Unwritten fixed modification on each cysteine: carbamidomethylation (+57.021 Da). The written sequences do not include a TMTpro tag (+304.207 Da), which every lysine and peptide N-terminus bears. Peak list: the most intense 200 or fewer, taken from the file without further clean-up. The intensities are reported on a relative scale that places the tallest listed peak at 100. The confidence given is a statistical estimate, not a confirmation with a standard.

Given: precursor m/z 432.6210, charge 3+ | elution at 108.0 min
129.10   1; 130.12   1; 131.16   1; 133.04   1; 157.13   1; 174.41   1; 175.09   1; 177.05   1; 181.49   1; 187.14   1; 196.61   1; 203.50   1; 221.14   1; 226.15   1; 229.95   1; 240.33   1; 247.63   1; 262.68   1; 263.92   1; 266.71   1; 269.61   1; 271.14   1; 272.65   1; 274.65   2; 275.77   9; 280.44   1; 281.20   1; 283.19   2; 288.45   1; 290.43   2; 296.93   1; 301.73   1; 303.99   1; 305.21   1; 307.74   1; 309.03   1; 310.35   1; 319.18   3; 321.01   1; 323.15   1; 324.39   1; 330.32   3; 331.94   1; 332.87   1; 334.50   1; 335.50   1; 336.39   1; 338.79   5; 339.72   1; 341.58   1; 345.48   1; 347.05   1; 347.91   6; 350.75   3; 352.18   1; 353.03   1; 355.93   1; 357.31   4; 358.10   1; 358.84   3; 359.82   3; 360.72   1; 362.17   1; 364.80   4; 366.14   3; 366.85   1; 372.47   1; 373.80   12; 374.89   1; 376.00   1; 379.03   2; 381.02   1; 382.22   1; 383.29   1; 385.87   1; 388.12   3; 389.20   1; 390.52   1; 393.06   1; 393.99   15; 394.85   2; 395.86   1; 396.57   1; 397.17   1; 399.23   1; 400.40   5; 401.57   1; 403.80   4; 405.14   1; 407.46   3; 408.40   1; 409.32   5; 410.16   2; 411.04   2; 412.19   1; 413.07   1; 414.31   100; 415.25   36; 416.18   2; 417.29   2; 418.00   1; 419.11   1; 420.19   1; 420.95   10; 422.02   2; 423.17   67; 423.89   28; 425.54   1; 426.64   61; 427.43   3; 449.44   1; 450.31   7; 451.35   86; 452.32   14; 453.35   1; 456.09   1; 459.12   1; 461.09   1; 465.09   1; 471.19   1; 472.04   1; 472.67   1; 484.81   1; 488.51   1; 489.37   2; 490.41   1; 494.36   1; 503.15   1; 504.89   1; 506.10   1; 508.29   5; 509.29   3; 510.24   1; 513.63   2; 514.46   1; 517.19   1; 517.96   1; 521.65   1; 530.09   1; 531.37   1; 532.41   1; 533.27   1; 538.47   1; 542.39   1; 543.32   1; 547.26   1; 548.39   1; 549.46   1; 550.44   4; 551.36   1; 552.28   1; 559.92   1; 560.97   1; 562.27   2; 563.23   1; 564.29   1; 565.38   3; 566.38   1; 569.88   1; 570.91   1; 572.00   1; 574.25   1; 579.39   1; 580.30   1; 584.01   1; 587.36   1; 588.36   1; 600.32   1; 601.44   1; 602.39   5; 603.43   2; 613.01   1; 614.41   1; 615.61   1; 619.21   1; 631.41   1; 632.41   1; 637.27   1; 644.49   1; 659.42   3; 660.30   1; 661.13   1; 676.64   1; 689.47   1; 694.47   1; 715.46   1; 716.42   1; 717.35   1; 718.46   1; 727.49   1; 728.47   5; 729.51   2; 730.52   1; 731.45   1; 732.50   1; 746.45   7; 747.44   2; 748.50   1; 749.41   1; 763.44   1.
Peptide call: ALLGSVK
Probability: 95%
Elemental formula: C47[13C]14H108N10[15N]4O15
Theoretical neutral mass: 1294.8470 Da
Precursor mass error: -4.5 ppm
Cleavages seen: 4 of 6
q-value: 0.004
Source protein: 116 kDa U5 small nuclear ribonucleoprotein component (EFTUD2, Q15029)
Species: Homo sapiens
Neutral mass: 1294.841 Da
Fragment matches:
y(2)^2	275.77
b(4)^2	330.32
y(4)^2	347.91
b(5)^2	373.80
b(6)-18^2	414.31
b(6)^2	423.17
parent-18^3	426.64
y(1)	451.35
y(1) M+1	452.32
y(2)	550.44
y(2) M+1	551.36
b(3)	602.39
b(3) M+1	603.43
b(4)	659.42
b(4) M+1	660.30
b(5)-18	728.47
b(5)-18 M+1	729.51
b(5)	746.45
b(5) M+1	747.44

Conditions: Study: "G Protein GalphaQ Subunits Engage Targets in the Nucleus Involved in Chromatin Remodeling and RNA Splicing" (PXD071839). The specimen is from Homo sapiens. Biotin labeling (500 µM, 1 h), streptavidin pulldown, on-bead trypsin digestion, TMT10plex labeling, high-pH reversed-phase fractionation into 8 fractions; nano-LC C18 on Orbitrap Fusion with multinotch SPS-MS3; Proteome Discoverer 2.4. Sample conditions: strain: HEK293A; material: cells; extract: streptavidin pulldown of biotinylated proteins; multiplexed conditions: Galphaq(Q209L)-TurboID, Galphaq(wild type)-TurboID, TurboID-CaaX control. The digestion used trypsin. Mass spectrometer: Orbitrap Fusion. Fragmentation method: CID. Expect fragment mass errors of up to 0.5 m/z.